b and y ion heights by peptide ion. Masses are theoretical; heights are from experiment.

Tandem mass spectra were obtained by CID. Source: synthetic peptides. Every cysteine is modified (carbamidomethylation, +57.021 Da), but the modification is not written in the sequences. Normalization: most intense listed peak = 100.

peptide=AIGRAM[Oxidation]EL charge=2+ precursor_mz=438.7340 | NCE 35
(132.102 2) [y1];
(185.128 21) [b2];
(261.145 4) [y2];
(308.665 2) [b6++];
(373.187 40) [b7++];
(398.251 10) [b4];
(403.215 12) [y7++];
(408.180 4) [y3];
(469.288 4) [b5];
(479.217 3) [y4];
(616.324 21) [b6];
(635.318 2) [y5];
(692.340 100) [y6];
(745.366 16) [b7]

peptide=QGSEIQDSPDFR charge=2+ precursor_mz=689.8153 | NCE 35
(322.187 72) [y2];
(368.667 6) [y6++];
(402.162 4) [b4];
(437.214 4) [y3];
(489.238 3) [y8++];
(515.246 10) [b5];
(534.267 87) [y4];
(553.759 1) [y9++];
(597.275 4) [y10++];
(621.299 88) [y5];
(625.786 4) [y11++];
(643.305 9) [b6];
(736.326 76) [y6];
(758.332 24) [b7];
(845.364 13) [b8];
(864.385 100) [y7];
(942.416 1) [b9];
(977.469 22) [y8];
(1057.443 33) [b10];
(1106.511 6) [y9];
(1193.543 6) [y10];
(1204.512 3) [b11]

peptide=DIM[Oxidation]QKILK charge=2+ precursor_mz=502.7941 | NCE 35
(147.113 7) [y1];
(260.197 39) [y2];
(373.281 22) [y3];
(388.739 2) [y6++];
(429.741 1) [b7++];
(445.281 100) [y7++];
(632.307 10) [b5];
(745.391 20) [b6];
(858.475 14) [b7];
(889.554 7) [y7]

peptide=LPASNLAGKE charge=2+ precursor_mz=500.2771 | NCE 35
(148.060 2) [y1];
(211.144 7) [b2];
(276.155 2) [y2];
(282.181 3) [b3];
(333.177 9) [y3];
(369.213 3) [b4];
(395.209 2) [y8++];
(404.214 9) [y4];
(426.751 3) [b9++];
(443.735 100) [y9++];
(483.256 11) [b5];
(517.298 3) [y5];
(596.340 5) [b6];
(631.341 4) [y6];
(667.377 8) [b7];
(718.373 11) [y7];
(724.399 5) [b8];
(789.410 27) [y8];
(852.494 9) [b9];
(886.463 14) [y9]

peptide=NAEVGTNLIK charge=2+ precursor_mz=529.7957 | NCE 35
(186.087 27) [b2];
(260.197 4) [y2];
(315.130 42) [b3];
(373.281 3) [y3];
(414.198 44) [b4];
(437.256 3) [y8++];
(471.220 3) [b5];
(472.774 7) [y9++];
(487.324 5) [y4];
(572.267 2) [b6];
(588.372 7) [y5];
(645.393 100) [y6];
(744.461 90) [y7];
(799.394 4) [b8];
(873.504 58) [y8];
(912.479 15) [b9]

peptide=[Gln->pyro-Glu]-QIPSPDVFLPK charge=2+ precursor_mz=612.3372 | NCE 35
(244.166 4) [y2];
(357.250 3) [y3];
(408.237 1) [y7++];
(409.208 3) [b4];
(500.279 100) [y9++];
(504.318 3) [y4];
(603.386 9) [y5];
(720.356 2) [b7];
(815.466 13) [y7];
(867.425 2) [b8];
(902.498 1) [y8];
(980.509 5) [b9]

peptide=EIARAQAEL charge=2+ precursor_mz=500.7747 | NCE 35
(243.134 37) [b2];
(261.145 14) [y2];
(271.158 4) [b5++];
(314.171 14) [b3];
(332.182 24) [y3];
(335.188 3) [b6++];
(344.193 3) [y6++];
(370.706 26) [b7++];
(379.711 9) [y7++];
(435.227 100) [b8++];
(436.253 13) [y8++];
(460.240 13) [y4];
(470.272 21) [b4];
(531.277 8) [y5];
(541.309 5) [b5];
(669.368 21) [b6];
(687.378 18) [y6];
(740.405 28) [b7];
(758.416 22) [y7];
(869.448 26) [b8];
(871.500 3) [y8]

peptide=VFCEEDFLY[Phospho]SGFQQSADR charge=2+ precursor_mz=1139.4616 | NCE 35
(361.183 2) [y3];
(407.175 3) [b3];
(448.215 7) [y4];
(498.231 2) [y9++];
(536.217 4) [b4];
(576.274 7) [y5];
(665.260 3) [b5];
(676.288 1) [y11++];
(704.332 15) [y6];
(780.287 8) [b6];
(851.401 15) [y7];
(871.857 3) [y14++];
(908.422 33) [y8];
(927.355 23) [b7];
(936.378 4) [y15++];
(995.454 100) [y9];
(1016.393 29) [y16++];
(1040.439 34) [b8];
(1089.927 10) [y17++];
(1238.484 82) [y10];
(1283.469 42) [b9];
(1351.568 32) [y11];
(1370.501 14) [b10];
(1427.522 7) [b11];
(1498.636 23) [y12];
(1574.591 12) [b12];
(1613.663 20) [y13];
(1702.650 7) [b13];
(1742.706 5) [y14];
(1830.708 8) [b14];
(1871.748 2) [y15];
(1917.740 4) [b15];
(1988.777 3) [b16]

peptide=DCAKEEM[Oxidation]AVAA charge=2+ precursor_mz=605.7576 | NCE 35
(276.065 2) [b2];
(347.102 2) [b3];
(475.197 5) [b4];
(476.181 23) [b8++];
(478.233 1) [y5];
(525.715 89) [b9++];
(548.244 9) [y10++];
(561.234 100) [b10++];
(733.282 2) [b6];
(864.413 1) [y8];
(880.318 3) [b7];
(935.450 2) [y9];
(951.355 9) [b8];
(1050.423 31) [b9]

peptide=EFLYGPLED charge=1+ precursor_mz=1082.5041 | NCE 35
(473.224 27) [y4];
(530.246 51) [y5];
(553.266 2) [b4];
(610.287 4) [b5];
(693.309 69) [y6];
(806.393 36) [y7];
(820.424 21) [b7];
(949.467 100) [b8]